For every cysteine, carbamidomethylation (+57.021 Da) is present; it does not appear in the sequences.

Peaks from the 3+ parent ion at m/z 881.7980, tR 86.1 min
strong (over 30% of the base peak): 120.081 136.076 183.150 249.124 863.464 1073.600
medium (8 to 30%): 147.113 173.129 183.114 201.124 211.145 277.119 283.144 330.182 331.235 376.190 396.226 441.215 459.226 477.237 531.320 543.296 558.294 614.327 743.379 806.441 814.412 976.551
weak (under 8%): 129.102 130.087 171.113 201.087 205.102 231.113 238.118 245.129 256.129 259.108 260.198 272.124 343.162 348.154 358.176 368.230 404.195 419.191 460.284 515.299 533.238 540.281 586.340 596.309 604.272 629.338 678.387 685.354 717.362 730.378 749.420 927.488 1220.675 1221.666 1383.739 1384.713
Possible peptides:
* EFVTVATGPTSGIYFPIGGAFAEALK | 99%
PTMs: none; Formula: C125H187N27O36; Share of listed intensity explained: 81%; Protein match: TAXI family TRAP transporter solute receptor (HMPREF9195_02351, A0AA87TDX4); Residues: 42-67; Neutral mass: 2642.372 Da; Order not fixed by the main ion series: E1-F2, V5-I13
Peaks accounted for:
147.113,y1
260.198,y2
331.235,y3
460.284,y4
531.320,y5
678.387,y6
749.420,y7
806.441,y8
863.464,y9
976.551,y10
1073.600,y11
1220.675,y12
1383.739,y13
277.119,b2
376.190,b3
477.237,b4
129.102,y1-H2O
130.087,y1-NH3
259.108,b2-H2O
358.176,b3-H2O
459.226,b4-H2O
558.294,b5-H2O
629.338,b6-H2O
730.378,b7-H2O
249.124,a2
171.113,internal VA
173.129,internal VT-CO
183.114,internal VT-H2O
183.150,internal PI-CO
201.087,internal AE
201.124,internal VT
211.145,internal PI
238.118,internal TGP-H2O
245.129,internal FP
256.129,internal TGP
272.124,internal AEA
343.162,internal GPTS
348.154,internal FAE
396.226,internal PIGGA
543.296,internal PIGGAF
120.081,F immonium
136.076,Y immonium

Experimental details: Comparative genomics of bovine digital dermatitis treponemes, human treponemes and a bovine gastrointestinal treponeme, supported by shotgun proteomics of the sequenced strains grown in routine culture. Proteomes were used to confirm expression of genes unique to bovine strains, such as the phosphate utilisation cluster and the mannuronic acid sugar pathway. Experimental condition: material: cell pellet. Digestion enzyme: trypsin. The mass spectrometer used for acquisition was Q Exactive.